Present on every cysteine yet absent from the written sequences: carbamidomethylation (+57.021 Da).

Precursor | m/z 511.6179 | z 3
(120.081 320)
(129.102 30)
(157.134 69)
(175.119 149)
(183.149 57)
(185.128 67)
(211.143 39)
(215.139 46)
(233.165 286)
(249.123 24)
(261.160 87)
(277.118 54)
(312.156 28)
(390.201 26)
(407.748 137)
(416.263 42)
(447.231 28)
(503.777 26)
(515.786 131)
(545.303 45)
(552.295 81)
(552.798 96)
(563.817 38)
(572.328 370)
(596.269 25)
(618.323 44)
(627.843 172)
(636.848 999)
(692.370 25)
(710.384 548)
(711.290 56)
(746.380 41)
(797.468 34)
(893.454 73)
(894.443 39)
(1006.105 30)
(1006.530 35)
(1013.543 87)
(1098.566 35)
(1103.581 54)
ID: LFELSELREGLAR, 99%
Mods: none
Chemical formula: C68H113N19O21
From protein: Homer protein homolog 3 (Homer3, Q99JP6)
Residues: 338-350
Protein's organism: Mus musculus
Precursor neutral mass: 1531.832 Da
Peaks accounted for: Imm-F at 120.081, y1 at 175.119, a2 at 233.165, int FE-CO at 249.123, b2 at 261.160, int FE at 277.118, b3 at 390.201, y7++ at 407.748, y4 at 416.263, y9++ at 515.786, y5 at 545.303, y10-NH3++ at 563.817, y10++ at 572.328, y11-H2O++ at 627.843, y11++ at 636.848, y12++ at 710.384, y7-NH3 at 797.468, y9-NH3 at 1013.543
Probably mixed in: IALMPLFQAEKDR/3 at m/z 511.28, with b2 at 185.128, y5 at 618.323, y6 at 746.380, y8 at 1006.530, y9 at 1103.581

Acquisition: The sample comes from Mus musculus. Sample details: strain: CD-1 IGS. Proteolytic enzyme: trypsin. Measurements were performed with Orbitrap Fusion as the instrument.